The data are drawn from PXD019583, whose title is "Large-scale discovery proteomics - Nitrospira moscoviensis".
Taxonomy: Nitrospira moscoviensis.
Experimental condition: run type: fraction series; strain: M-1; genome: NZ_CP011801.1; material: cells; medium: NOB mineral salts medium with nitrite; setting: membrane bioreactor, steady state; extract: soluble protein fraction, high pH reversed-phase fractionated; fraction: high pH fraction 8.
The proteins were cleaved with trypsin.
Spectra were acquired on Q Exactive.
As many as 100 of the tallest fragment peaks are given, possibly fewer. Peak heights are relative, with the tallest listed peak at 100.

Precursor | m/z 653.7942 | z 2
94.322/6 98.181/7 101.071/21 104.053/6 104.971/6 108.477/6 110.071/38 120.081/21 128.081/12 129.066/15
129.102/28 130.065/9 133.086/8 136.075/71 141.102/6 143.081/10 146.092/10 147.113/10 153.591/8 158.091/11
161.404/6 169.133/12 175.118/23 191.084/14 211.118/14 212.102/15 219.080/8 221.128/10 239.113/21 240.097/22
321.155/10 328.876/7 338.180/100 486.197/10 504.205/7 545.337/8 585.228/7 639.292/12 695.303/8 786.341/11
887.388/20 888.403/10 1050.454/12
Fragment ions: y1 +R 175.118; y2 +Y 338.180; y4 +WD 639.292; y5 +F 786.341; y6 +T 887.388; y7 +Y 1050.454; y1-NH3 158.091; y2-NH3 321.155; b2-H2O 239.113; b2-NH3 240.097; b4-NH3 504.205; a1 101.071; immonium F 120.081; immonium Y 136.075
First choice: QQYTFWDYR [firm, 99%]
PTMs: none
Bond coverage: 6 of 8
Organism: Nitrospira moscoviensis
Measured neutral mass: 1305.574 Da